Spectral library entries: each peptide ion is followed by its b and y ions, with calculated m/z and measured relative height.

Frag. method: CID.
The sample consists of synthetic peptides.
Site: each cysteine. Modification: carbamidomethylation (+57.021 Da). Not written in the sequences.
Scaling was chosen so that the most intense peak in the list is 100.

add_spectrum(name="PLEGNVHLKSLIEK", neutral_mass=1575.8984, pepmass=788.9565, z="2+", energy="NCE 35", masses=[276.155, 340.187, 389.239, 397.208, 430.735, 484.300, 494.782, 502.324, 511.251, 533.835, 538.298, 589.356, 590.856, 594.840, 610.320, 619.367, 651.382, 683.888, 715.904, 717.451, 740.430, 747.378, 830.535, 860.462, 967.594, 988.557, 1066.662, 1075.589, 1180.705, 1188.674, 1237.726, 1301.758, 1366.769, 1430.800, 1479.853], heights=[17, 15, 17, 17, 4, 6, 8, 11, 15, 1, 8, 51, 14, 17, 38, 45, 30, 89, 89, 52, 21, 42, 42, 68, 100, 38, 23, 6, 11, 27, 34, 65, 18, 14, 1], assignment=["y2", "b3", "y3", "b4", "b8²⁺", "y8²⁺", "b9²⁺", "y4", "b5", "y9²⁺", "b10²⁺", "y5", "y10²⁺", "b11²⁺", "b6", "y11²⁺", "b12²⁺", "y12²⁺", "b13²⁺", "y6", "y13²⁺", "b7", "y7", "b8", "y8", "b9", "y9", "b10", "y10", "b11", "y11", "b12", "y12", "b13", "y13"])

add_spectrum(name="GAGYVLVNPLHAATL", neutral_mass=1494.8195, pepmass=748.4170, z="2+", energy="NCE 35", masses=[233.150, 304.187, 349.151, 375.224, 448.219, 512.283, 561.303, 596.827, 625.367, 632.346, 655.877, 660.372, 682.870, 684.388, 719.906, 722.420, 774.414, 836.462, 935.531, 984.551, 1048.615, 1121.610, 1147.683, 1192.647, 1263.684], heights=[10, 1, 2, 2, 7, 4, 13, 5, 4, 27, 1, 23, 100, 3, 5, 21, 8, 30, 18, 3, 19, 7, 6, 2, 56], assignment=["y2", "y3", "b4", "y4", "b5", "y5", "b6", "b12²⁺", "y6", "b13²⁺", "y12²⁺", "b7", "b14²⁺", "y13²⁺", "y14²⁺", "y7", "b8", "y8", "y9", "b10", "y10", "b11", "y11", "b12", "b13"])

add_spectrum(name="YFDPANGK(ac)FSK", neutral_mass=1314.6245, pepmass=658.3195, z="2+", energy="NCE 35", masses=[234.145, 311.139, 381.213, 426.166, 445.740, 503.254, 523.219, 551.319, 576.788, 594.256, 608.340, 708.299, 722.383, 765.320, 793.420, 890.473, 935.426, 1005.500, 1082.494, 1152.568, 1169.526], heights=[2, 22, 5, 53, 14, 33, 1, 2, 4, 7, 11, 5, 7, 2, 2, 100, 4, 67, 3, 2, 3], assignment=["y2", "b2", "y3", "b3", "y8²⁺", "y9²⁺", "b4", "y4", "y10²⁺", "b5", "y5", "b6", "y6", "b7", "y7", "y8", "b8", "y9", "b9", "y10", "b10"])

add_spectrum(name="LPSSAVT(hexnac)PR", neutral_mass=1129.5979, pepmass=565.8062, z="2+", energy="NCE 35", masses=[175.119, 211.144, 272.172, 298.176, 373.706, 385.208, 456.245, 460.738, 509.264, 555.314, 576.299, 675.367, 746.404, 833.436, 859.441, 920.468, 1017.521], heights=[2, 11, 12, 5, 3, 5, 26, 3, 100, 18, 39, 63, 22, 19, 4, 55, 3], assignment=["y1", "b2", "y2", "b3", "y5²⁺", "b4", "b5", "y7²⁺", "y8²⁺", "b6", "y3", "y4", "y5", "y6", "b7", "y7", "y8"])

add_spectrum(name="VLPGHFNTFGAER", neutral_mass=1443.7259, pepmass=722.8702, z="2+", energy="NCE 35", masses=[432.220, 504.293, 539.757, 579.289, 616.794, 651.361, 673.336, 680.336, 794.379, 941.448, 1078.506, 1135.528, 1232.581], heights=[1, 2, 5, 1, 100, 2, 4, 1, 3, 5, 1, 1, 6], assignment=["y4", "b5", "y9²⁺", "y5", "y11²⁺", "b6", "y12²⁺", "y6", "y7", "y8", "y9", "y10", "y11"])

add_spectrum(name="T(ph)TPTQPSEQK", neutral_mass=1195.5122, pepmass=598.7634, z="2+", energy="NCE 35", masses=[275.171, 283.069, 404.214, 457.733, 491.246, 508.256, 588.299, 609.228, 716.357, 817.405, 914.458, 1015.505], heights=[13, 5, 2, 100, 2, 3, 67, 4, 4, 5, 33, 2], assignment=["y2", "b2", "y3", "y8²⁺", "y4", "y9²⁺", "y5", "b5", "y6", "y7", "y8", "y9"])

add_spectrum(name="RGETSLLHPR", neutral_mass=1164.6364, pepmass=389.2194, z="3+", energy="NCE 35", masses=[175.119, 205.119, 261.661, 272.172, 318.203, 322.672, 343.172, 361.719, 379.214, 409.231, 412.243, 444.220, 447.743, 505.275, 522.315, 531.252, 635.399, 644.336, 757.420], heights=[12, 29, 20, 79, 9, 2, 6, 4, 3, 100, 5, 6, 24, 2, 54, 42, 6, 69, 37], assignment=["y1", "y3²⁺", "y4²⁺", "y2", "y5²⁺", "b6²⁺", "b3", "y6²⁺", "b7²⁺", "y3", "y7²⁺", "b4", "b8²⁺", "y9²⁺", "y4", "b5", "y5", "b6", "b7"])

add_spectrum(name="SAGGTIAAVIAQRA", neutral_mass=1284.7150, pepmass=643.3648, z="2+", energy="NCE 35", masses=[246.156, 374.167, 445.252, 487.251, 558.288, 564.330, 598.841, 629.325, 657.404, 728.394, 799.478, 841.478, 912.515, 1013.610, 1040.573, 1127.653], heights=[5, 16, 33, 6, 36, 2, 100, 6, 17, 33, 35, 12, 20, 2, 6, 1], assignment=["y2", "b5", "y4", "b6", "b7", "y12²⁺", "b13²⁺", "b8", "y6", "b9", "y8", "b10", "b11", "y10", "b12", "y12"])

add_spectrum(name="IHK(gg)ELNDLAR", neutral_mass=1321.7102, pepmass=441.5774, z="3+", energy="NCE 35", masses=[175.119, 246.156, 247.148, 251.150, 294.659, 311.669, 351.201, 359.240, 368.211, 425.233, 474.267, 482.746, 493.288, 536.791, 539.288, 574.807, 588.310, 605.320, 622.331, 701.394, 735.415, 830.437], heights=[7, 34, 4, 34, 6, 10, 12, 65, 36, 33, 100, 21, 3, 97, 13, 3, 55, 58, 13, 7, 9, 1], assignment=["y1", "y2", "b3²⁺", "b2", "y5²⁺", "b4²⁺", "y6²⁺", "y3", "b5²⁺", "b6²⁺", "y4", "b7²⁺", "b3", "y8²⁺", "b8²⁺", "b9²⁺", "y5", "y9²⁺", "b4", "y6", "b5", "y7"])

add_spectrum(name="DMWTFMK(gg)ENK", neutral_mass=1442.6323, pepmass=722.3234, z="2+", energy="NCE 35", masses=[247.075, 261.156, 390.198, 433.154, 455.726, 506.250, 534.202, 599.290, 632.336, 649.271, 681.270, 763.377, 812.311, 910.445, 1011.493, 1054.448, 1183.491, 1197.572, 1297.534], heights=[7, 9, 12, 22, 2, 5, 30, 99, 49, 7, 12, 69, 14, 87, 100, 17, 13, 16, 9], assignment=["b2", "y2", "y3", "b3", "y6²⁺", "y7²⁺", "b4", "y8²⁺", "y4", "b9²⁺", "b5", "y5", "b6", "y6", "y7", "b7", "b8", "y8", "b9"])

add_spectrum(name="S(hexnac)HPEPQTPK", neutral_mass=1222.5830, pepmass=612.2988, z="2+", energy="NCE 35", masses=[244.166, 398.714, 428.178, 467.243, 570.325, 654.273, 796.420, 980.432], heights=[2, 2, 6, 2, 9, 3, 100, 2], assignment=["y2", "y7²⁺", "b2", "y8²⁺", "y5", "b4", "y7", "b7"])

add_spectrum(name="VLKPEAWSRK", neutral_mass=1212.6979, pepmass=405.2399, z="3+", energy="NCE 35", masses=[147.113, 213.160, 288.666, 324.185, 341.255, 388.706, 390.246, 437.233, 438.307, 501.280, 534.303, 557.822, 567.350, 576.325, 638.387, 647.362, 873.458], heights=[2, 6, 4, 22, 1, 4, 13, 39, 2, 100, 5, 33, 9, 3, 3, 2, 4], assignment=["y1", "b2", "y4²⁺", "y5²⁺", "b3", "y6²⁺", "y3", "y7²⁺", "b4", "y8²⁺", "b9²⁺", "y9²⁺", "b5", "y4", "b6", "y5", "y7"])

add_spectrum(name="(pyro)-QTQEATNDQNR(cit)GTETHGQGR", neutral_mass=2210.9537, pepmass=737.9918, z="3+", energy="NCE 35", masses=[213.087, 232.140, 341.146, 417.220, 443.212, 470.188, 471.723, 541.225, 550.266, 607.287, 635.768, 642.273, 655.327, 664.279, 671.316, 714.803, 728.830, 785.851, 829.848, 836.375, 871.343, 885.417, 926.888, 936.415, 990.918, 999.401, 1019.428, 1113.444, 1270.529, 1327.551], heights=[2, 3, 10, 1, 5, 40, 16, 24, 5, 19, 2, 13, 5, 6, 12, 9, 100, 40, 3, 74, 63, 2, 8, 38, 3, 8, 5, 2, 4, 1], assignment=["b2", "y2", "b3", "y4", "y8²⁺", "b4", "y9²⁺", "b5", "y10²⁺", "y11²⁺", "b11²⁺", "b6", "y6", "b12²⁺", "y12²⁺", "b13²⁺", "y13²⁺", "y14²⁺", "b15²⁺", "y15²⁺", "b8", "y8", "b17²⁺", "y17²⁺", "b18²⁺", "b9", "b19²⁺", "b10", "b11", "b12"])

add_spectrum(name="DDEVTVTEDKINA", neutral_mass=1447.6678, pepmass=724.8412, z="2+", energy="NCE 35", masses=[231.061, 317.182, 360.104, 445.277, 459.172, 545.293, 560.220, 566.754, 609.814, 623.296, 659.288, 667.328, 680.317, 689.346, 760.336, 790.394, 889.379, 990.510, 1004.405, 1089.579, 1132.500, 1245.584], heights=[2, 2, 8, 4, 11, 1, 18, 6, 7, 16, 17, 6, 100, 27, 8, 52, 17, 25, 4, 3, 13, 57], assignment=["b2", "y3", "b3", "y4", "b4", "y10²⁺", "b5", "b10²⁺", "y11²⁺", "b11²⁺", "b6", "y12²⁺", "b12²⁺", "y6", "b7", "y7", "b8", "y9", "b9", "y10", "b10", "b11"])